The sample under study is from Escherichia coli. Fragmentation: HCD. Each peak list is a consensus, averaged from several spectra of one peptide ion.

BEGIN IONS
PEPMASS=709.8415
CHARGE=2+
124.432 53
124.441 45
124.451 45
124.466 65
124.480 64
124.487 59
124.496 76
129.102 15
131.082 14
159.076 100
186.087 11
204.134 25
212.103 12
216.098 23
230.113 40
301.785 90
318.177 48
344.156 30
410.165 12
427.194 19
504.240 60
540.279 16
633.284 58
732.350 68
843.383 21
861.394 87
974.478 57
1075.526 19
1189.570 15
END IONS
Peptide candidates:
#1 TGANTLEVEGENGK (firm)
Modifications: none
Monoisotopic mass: 1417.6685 Da
Share of listed intensity explained: 59%
Taxon: Escherichia coli
Labelled peaks:
mz,ion
129.10,y1-H2O
131.08,a2
159.08,b2
186.09,int AN
204.13,y2
212.10,b3-H2O
216.10,int NT
230.11,b3
318.18,y3
344.16,b4
427.19,b5-H2O
504.24,y5
540.28,b6-H2O
633.28,y6
732.35,y7
843.38,y8-H2O
861.39,y8
974.48,y9
1075.53,y10
1189.57,y11